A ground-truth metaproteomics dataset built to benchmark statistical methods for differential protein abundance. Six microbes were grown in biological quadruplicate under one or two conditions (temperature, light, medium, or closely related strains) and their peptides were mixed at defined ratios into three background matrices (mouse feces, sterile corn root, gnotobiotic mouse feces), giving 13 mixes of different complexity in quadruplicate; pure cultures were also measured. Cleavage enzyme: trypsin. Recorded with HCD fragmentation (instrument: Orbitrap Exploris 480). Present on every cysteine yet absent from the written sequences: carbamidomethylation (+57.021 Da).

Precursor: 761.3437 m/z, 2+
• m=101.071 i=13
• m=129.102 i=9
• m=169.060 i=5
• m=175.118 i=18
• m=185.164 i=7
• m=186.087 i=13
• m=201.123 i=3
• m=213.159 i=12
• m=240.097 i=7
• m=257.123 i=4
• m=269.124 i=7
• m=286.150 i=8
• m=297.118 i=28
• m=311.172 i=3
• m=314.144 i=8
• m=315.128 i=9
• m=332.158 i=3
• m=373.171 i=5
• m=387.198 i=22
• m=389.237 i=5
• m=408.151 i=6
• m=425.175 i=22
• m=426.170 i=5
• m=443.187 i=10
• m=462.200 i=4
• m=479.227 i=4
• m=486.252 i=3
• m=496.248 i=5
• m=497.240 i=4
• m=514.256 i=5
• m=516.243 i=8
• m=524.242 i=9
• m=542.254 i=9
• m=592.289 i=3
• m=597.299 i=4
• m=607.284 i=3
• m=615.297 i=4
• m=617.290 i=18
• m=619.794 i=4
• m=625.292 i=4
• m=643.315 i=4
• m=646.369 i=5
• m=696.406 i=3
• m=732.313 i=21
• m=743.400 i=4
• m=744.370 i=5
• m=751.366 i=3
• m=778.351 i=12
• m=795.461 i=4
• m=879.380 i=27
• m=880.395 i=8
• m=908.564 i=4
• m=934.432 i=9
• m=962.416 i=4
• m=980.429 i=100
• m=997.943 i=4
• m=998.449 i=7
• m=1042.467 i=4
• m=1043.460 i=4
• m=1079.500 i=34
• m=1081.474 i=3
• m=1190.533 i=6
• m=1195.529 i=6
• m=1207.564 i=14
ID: EGQQVTFDTEPDR
P(correct): 0.99
Error: -1.0 ppm
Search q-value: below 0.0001
Protein match: Cold shock protein CspA (cspA3, Q1MF20)
Position in protein: 45-57
Precursor neutral mass: 1520.673 Da
Order taken from the database: E1-Q3, P11-D12
Identified fragments:
  101.071 imm. Q
  169.060 b(2)-H2O
  175.118 y(1)
  186.087 internal GQ
  201.123 internal VT
  257.123 internal QQ
  297.118 b(3)-H2O
  314.144 internal GQQ
  315.128 b(3)
  387.198 y(3)
  425.175 b(4)-H2O
  443.187 b(4)
  516.243 y(4)
  524.242 b(5)-H2O
  542.254 b(5)
  617.290 y(5)
  625.292 b(6)-H2O
  732.313 y(6)
  879.380 y(7)
  962.416 y(8)-H2O
  980.429 y(8)
  1079.500 y(9)
  1190.533 y(10)-NH3
  1207.564 y(10)
Probably co-isolated: IVINM[+15.9949]GVGEATADSK/2 at m/z 760.88, with b(2) 213.159, y(6) 592.289, y(8) 778.351, y(11) 1081.474, y(12) 1195.529